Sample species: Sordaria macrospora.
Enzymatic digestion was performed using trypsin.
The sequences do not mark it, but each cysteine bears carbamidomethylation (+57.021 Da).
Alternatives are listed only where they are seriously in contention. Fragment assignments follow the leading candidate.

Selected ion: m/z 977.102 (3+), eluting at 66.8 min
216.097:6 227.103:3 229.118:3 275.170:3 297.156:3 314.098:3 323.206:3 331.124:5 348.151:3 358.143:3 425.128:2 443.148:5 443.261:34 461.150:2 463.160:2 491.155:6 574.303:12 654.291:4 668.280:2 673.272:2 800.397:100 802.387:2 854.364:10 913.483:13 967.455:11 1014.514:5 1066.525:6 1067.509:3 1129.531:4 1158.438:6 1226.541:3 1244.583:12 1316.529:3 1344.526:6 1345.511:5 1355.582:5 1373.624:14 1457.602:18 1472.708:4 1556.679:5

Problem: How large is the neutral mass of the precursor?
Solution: Neutral mass: 2928.284 Da; formula: (m/z − 1.00728) × 3.

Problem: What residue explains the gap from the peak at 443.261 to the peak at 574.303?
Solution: With a residue mass of 131.040, methionine (M) matches the gap of 131.042.

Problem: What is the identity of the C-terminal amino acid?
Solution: Lysine, K.

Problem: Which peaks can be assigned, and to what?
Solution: 275.17 y3 +GAK, 443.26 y5 +PA, 574.30 y6 +M, 800.40 y8 +PE, 913.48 y9 +L, 1244.58 y12 +DDT, 1373.62 y13 +E, 1472.71 y14 +V, 216.10 b2 +SQ, 331.12 b3 +D, 491.16 b4 +C, 1158.44 b10, 1344.53 b11 +W, 1457.60 b12 +L, 1556.68 b13 +V, 314.10 b3-NH3, 463.16 a4, 1316.53 a11, 227.10 internal-PE, 229.12 internal-VE, 297.16 internal-PAGA, 323.21 internal-PPK, 358.14 internal-PEM, 461.15 internal-EDDT

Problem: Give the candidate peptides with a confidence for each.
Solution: SQDCPPKDDDWLVEDDTLPEMPAGAK, very high, 99%

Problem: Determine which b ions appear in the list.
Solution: b2, b3, b4, b10, b11, b12 and b13.

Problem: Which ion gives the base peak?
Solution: m/z 800.397 is identified as y8, representing the last 8 residues (PEMPAGAK), charge 1+.

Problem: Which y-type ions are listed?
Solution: y3, y5, y6, y8, y9, y12, y13 and y14.